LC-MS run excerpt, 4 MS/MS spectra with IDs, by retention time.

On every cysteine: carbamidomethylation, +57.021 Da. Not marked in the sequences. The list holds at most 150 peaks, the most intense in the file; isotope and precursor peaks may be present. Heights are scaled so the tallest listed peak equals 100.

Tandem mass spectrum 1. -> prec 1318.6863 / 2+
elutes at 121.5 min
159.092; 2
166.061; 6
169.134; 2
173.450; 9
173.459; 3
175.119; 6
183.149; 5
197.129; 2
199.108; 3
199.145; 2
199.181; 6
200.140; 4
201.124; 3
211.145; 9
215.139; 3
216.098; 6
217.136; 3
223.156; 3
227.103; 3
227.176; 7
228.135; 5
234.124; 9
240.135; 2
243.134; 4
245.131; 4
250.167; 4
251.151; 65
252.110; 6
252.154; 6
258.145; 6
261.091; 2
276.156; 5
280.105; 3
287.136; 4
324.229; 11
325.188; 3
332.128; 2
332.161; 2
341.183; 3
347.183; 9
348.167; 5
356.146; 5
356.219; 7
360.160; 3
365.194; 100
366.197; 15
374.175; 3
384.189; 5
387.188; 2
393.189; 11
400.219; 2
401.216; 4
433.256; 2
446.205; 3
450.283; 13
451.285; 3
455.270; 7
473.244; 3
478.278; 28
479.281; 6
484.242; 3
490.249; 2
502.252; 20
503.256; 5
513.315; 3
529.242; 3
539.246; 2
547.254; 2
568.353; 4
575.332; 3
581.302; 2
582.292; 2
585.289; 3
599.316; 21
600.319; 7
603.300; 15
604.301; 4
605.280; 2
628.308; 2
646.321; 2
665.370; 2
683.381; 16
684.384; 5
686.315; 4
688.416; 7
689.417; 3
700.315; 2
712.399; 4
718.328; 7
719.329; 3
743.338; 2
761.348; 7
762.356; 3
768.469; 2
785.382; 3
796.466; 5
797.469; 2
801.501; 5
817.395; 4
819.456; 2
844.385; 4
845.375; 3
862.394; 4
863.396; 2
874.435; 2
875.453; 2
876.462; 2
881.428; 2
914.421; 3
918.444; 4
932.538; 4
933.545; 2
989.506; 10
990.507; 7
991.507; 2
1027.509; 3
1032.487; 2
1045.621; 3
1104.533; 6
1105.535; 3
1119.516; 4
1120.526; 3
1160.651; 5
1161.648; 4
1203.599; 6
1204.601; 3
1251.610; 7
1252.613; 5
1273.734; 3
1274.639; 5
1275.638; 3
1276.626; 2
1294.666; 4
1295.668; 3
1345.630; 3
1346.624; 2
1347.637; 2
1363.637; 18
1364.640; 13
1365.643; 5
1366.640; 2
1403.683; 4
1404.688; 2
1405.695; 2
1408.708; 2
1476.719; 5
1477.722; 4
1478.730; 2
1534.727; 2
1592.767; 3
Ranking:
1. IHNIPLIMIDIPFSNTVDTPEEK (near certain)
Mods: none
Molecular formula: C119H190N28O37S
Matched intensity: 66%
Source protein: R-phenyllactate dehydratase, medium subunit (fldB, D5RC20)
Residues: 145-167
Measured neutral mass: 2635.358 Da
Interpreted peaks: 183.149 -> IP-CO internal, 199.108 -> TP internal, 199.181 -> LI-CO internal, 200.140 -> NI-CO internal, 201.124 -> TV internal, 211.145 -> IP internal, 216.098 -> NT internal, 217.136 -> IM-CO internal, 223.156 -> a2, 227.103 -> PE internal, 227.176 -> LI internal, 228.135 -> NI internal, 245.131 -> IM internal, 251.151 -> b2, 252.110 -> HN internal, 252.154 -> b2 iso1, 258.145 -> y2-H2O, 276.156 -> y2, 324.229 -> IPL internal, 325.188 -> NIP internal, 332.161 -> PFS internal, 347.183 -> b3-H2O, 348.167 -> b3-NH3, 356.146 -> PEE internal, 360.160 -> MID internal, 365.194 -> b3, 366.197 -> b3 iso1, 387.188 -> y3-H2O, 446.205 -> PFSN internal, 450.283 -> a4, 451.285 -> a4 iso1, 455.270 -> PLIM internal, 473.244 -> IMID internal, 478.278 -> b4, 479.281 -> b4 iso1, 484.242 -> y4-H2O, 502.252 -> y4, 503.256 -> y4 iso1, 547.254 -> PFSNT internal, 568.353 -> PLIMI internal, 575.332 -> b5, 585.289 -> y5-H2O, 603.300 -> y5, 604.301 -> y5 iso1, 646.321 -> PFSNTV internal, 683.381 -> PLIMID internal, 684.384 -> PLIMID internal iso1, 688.416 -> b6, 689.417 -> b6 iso1, 700.315 -> y6-H2O, 718.328 -> y6, 719.329 -> y6 iso1, 801.501 -> b7, 817.395 -> y7, 918.444 -> y8, 932.538 -> b8, 933.545 -> b8 iso1, 1032.487 -> y9, 1045.621 -> b9, 1119.516 -> y10, 1120.526 -> y10 iso1, 1160.651 -> b10, 1161.648 -> b10 iso1, 1273.734 -> b11, 1345.630 -> y12-H2O, 1346.624 -> y12-H2O iso1, 1347.637 -> y12-H2O iso2, 1363.637 -> y12, 1364.640 -> y12 iso1, 1365.643 -> y12 iso2, 1366.640 -> y12 iso3, 1476.719 -> y13, 1477.722 -> y13 iso1, 1478.730 -> y13 iso2

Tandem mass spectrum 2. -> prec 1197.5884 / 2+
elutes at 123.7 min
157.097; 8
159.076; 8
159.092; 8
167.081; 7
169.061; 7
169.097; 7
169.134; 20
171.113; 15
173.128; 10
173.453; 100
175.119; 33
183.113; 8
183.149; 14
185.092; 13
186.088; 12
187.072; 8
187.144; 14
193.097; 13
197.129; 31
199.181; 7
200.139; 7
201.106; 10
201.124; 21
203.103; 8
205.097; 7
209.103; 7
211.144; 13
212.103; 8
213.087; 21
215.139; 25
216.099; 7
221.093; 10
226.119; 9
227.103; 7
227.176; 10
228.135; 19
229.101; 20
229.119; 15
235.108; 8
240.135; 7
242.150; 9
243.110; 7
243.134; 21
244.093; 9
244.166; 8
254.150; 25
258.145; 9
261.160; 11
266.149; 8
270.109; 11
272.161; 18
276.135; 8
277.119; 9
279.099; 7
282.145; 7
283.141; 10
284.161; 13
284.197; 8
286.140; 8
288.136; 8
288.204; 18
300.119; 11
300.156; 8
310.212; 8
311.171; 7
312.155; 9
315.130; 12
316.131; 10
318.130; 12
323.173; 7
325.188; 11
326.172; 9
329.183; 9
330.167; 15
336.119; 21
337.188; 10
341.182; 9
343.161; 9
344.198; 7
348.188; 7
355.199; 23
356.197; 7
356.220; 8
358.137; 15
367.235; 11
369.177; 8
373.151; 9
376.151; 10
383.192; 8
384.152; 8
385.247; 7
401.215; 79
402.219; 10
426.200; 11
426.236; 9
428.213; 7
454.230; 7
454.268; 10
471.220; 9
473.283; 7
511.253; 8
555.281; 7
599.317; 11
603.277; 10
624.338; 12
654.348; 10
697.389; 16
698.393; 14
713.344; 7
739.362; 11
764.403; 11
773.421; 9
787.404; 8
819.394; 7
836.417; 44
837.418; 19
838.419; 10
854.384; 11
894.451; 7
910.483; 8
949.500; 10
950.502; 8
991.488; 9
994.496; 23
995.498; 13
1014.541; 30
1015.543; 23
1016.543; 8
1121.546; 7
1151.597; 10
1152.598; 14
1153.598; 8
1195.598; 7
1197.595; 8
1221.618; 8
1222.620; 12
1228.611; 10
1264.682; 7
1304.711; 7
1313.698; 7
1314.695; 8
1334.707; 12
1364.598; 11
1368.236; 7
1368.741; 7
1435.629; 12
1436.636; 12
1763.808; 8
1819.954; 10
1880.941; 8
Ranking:
1. GLTIFVNTLAEDEGFAISDPER (very likely)
Mods: none
Molecular formula: C106H164N26O37
Matched intensity: 15%
Source protein: TPM domain-containing protein (HMPREF0397_0656, D5RBS1)
Residues: 48-69
Measured neutral mass: 2393.162 Da
Interpreted peaks: 171.113 -> b2, 175.119 -> y1, 244.166 -> a3, 254.150 -> b3-H2O, 272.161 -> b3, 367.235 -> b4-H2O, 385.247 -> b4, 401.215 -> y3, 402.219 -> y3 iso1, 603.277 -> y5, 991.488 -> y9, 1197.595 -> parent++, 1364.598 -> y12, 1435.629 -> y13, 1436.636 -> y13 iso1, 1763.808 -> y16

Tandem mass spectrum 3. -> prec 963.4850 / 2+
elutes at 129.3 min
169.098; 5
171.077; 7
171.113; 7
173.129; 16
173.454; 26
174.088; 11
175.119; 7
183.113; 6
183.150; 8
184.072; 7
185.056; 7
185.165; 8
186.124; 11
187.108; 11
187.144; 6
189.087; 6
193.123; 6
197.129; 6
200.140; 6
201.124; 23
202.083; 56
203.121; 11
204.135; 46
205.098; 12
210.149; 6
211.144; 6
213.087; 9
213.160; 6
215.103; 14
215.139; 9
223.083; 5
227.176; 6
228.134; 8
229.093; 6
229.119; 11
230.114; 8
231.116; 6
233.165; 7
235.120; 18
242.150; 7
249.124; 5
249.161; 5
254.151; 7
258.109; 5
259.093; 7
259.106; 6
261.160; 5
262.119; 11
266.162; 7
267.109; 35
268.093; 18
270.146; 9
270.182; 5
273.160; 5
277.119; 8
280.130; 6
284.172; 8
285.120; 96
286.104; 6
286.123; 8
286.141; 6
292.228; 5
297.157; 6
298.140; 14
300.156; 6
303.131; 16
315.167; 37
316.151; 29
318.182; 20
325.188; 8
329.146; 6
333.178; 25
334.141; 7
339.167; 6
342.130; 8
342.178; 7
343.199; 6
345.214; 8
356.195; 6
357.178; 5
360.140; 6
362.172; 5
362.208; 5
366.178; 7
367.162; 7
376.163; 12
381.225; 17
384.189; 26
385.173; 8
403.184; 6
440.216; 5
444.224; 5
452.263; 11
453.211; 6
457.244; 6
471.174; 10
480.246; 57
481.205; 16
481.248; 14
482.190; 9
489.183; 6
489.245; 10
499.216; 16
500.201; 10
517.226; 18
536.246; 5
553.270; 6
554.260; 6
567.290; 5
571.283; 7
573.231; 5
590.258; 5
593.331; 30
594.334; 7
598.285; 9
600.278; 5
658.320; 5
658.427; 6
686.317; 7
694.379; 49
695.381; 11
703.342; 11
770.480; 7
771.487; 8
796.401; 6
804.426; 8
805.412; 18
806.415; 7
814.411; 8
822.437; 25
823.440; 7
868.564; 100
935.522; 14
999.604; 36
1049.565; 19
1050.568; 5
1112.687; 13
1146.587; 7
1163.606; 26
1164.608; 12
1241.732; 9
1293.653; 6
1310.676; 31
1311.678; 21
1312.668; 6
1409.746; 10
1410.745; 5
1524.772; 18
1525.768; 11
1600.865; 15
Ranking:
1. NSTVDVFNNLQTLFEGK (near certain)
Mods: none
Molecular formula: C85H132N22O29
Matched intensity: 60%
Source protein: AAA-ATPase-like domain-containing protein (HMPREF0397_1923, D5RFD8)
Residues: 345-361
Measured neutral mass: 1924.955 Da
Interpreted peaks: 171.077 -> ST-H2O internal, 173.129 -> TV-CO internal, 174.088 -> a2, 183.113 -> TV-H2O internal, 184.072 -> b2-H2O, 185.056 -> b2-NH3, 186.124 -> y2-H2O, 187.108 -> y2-NH3, 187.144 -> TL-CO internal, 189.087 -> ST internal, 197.129 -> TL-H2O internal, 200.140 -> NL-CO internal, 201.124 -> TV internal, 202.083 -> b2, 204.135 -> y2, 215.103 -> VD internal, 215.139 -> TL internal, 228.134 -> NL internal, 229.093 -> NN internal, 230.114 -> QT internal, 233.165 -> LF-CO internal, 242.150 -> LQ internal, 249.124 -> FE-CO internal, 259.106 -> FE-H2O internal, 261.160 -> LF internal, 262.119 -> FN internal, 277.119 -> FE internal, 285.120 -> b3-H2O, 286.104 -> b3-NH3, 286.123 -> b3-H2O iso1, 303.131 -> b3, 315.167 -> y3-H2O, 316.151 -> y3-NH3, 325.188 -> LQT-H2O internal, 333.178 -> y3, 334.141 -> FEG internal, 342.178 -> NNL internal, 343.199 -> LQT internal, 356.195 -> NLQ internal, 362.172 -> DVF internal, 362.208 -> TLF internal, 376.163 -> FNN internal, 384.189 -> b4-H2O, 385.173 -> b4-NH3, 403.184 -> STVD internal, 457.244 -> NLQT internal, 480.246 -> y4, 481.248 -> y4 iso1, 489.245 -> FNNL internal, 499.216 -> b5-H2O, 500.201 -> b5-NH3, 517.226 -> b5, 593.331 -> y5, 594.334 -> y5 iso1, 598.285 -> b6-H2O, 694.379 -> y6, 695.381 -> y6 iso1, 804.426 -> y7-H2O, 805.412 -> y7-NH3, 806.415 -> y7-NH3 iso1, 822.437 -> y7, 823.440 -> y7 iso1, 935.522 -> y8, 1049.565 -> y9, 1050.568 -> y9 iso1, 1146.587 -> y10-NH3, 1163.606 -> y10, 1164.608 -> y10 iso1, 1293.653 -> y11-NH3, 1310.676 -> y11, 1311.678 -> y11 iso1, 1409.746 -> y12, 1410.745 -> y12 iso1, 1524.772 -> y13, 1525.768 -> y13 iso1

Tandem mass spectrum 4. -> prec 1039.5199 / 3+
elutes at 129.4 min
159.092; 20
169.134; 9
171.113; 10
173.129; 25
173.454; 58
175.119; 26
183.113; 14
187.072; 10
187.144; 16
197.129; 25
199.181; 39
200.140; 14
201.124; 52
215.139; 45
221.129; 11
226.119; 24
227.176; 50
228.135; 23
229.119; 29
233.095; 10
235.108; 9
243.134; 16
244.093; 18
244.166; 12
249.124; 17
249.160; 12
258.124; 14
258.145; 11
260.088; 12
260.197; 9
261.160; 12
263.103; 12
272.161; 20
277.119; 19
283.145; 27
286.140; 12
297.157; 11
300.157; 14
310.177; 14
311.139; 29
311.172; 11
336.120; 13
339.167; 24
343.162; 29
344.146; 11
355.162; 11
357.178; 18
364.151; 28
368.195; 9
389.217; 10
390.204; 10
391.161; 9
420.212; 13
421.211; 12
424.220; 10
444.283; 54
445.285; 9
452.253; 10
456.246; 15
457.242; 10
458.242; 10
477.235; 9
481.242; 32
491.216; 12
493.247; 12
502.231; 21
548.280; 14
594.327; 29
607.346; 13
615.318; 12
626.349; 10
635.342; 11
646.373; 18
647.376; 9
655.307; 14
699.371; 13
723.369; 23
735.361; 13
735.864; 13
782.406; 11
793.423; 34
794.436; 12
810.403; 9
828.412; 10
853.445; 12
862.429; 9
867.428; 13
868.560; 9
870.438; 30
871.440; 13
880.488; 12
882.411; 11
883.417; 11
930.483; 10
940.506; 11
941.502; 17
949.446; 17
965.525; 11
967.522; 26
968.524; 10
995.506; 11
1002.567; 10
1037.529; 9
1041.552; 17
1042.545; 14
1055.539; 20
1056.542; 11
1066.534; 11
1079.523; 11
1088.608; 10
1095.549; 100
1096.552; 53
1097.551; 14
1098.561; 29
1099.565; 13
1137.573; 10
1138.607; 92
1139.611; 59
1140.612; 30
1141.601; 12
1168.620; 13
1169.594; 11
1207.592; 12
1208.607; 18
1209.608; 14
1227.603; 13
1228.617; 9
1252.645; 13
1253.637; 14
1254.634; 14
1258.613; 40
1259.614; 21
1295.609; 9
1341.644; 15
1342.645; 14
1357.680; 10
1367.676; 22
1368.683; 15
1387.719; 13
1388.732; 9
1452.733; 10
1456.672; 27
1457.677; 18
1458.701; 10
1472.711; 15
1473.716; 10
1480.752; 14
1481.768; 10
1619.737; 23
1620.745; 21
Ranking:
1. EINLKDDLNLTFDIDVYPQFELGNYK (near certain)
Mods: none
Molecular formula: C143H214N32O46
Matched intensity: 32%
Source protein: Trigger factor (tig, Q8R5Z2)
Residues: 94-119
Measured neutral mass: 3115.538 Da
Interpreted peaks: 215.139 -> a2, 243.134 -> b2, 300.157 -> ELG internal, 310.177 -> y2, 339.167 -> b3-H2O, 343.162 -> DLN internal, 344.146 -> DDL internal, 357.178 -> b3, 364.151 -> TFD internal, 390.204 -> FEL internal, 424.220 -> y3, 452.253 -> b4-H2O, 456.246 -> DLNL internal, 477.235 -> LTFD internal, 481.242 -> y4, 491.216 -> FDID internal, 502.231 -> PQFE internal, 548.280 -> y9++, 594.327 -> y5, 615.318 -> PQFEL internal, 635.342 -> b11++, 723.369 -> y6, 810.403 -> b7-H2O, 828.412 -> b7, 870.438 -> y7, 871.440 -> y7 iso1, 941.502 -> b8, 1037.529 -> b9-H2O, 1055.539 -> b9, 1056.542 -> b9 iso1, 1079.523 -> y18-H2O++, 1095.549 -> y9, 1096.552 -> y9 iso1, 1097.551 -> y9 iso2, 1168.620 -> b10, 1252.645 -> b11-NH3, 1253.637 -> b11-NH3 iso1, 1254.634 -> b11-NH3 iso2, 1258.613 -> y10, 1259.614 -> y10 iso1, 1357.680 -> y11, 1472.711 -> y12, 1473.716 -> y12 iso1

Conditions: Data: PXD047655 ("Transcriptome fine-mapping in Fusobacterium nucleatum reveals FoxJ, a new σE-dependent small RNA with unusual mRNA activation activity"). Sample origin: Fusobacterium nucleatum subsp. nucleatum ATCC 23726. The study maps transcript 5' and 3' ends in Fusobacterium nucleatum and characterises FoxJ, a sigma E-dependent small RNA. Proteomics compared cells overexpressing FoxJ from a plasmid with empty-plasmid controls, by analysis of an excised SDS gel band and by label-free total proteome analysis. Sample conditions: strain: ATCC 23726; material: cells; genome: NZ_CP028109.1. For digestion, trypsin was used. Fragment spectra were generated by HCD and measured on Orbitrap Fusion.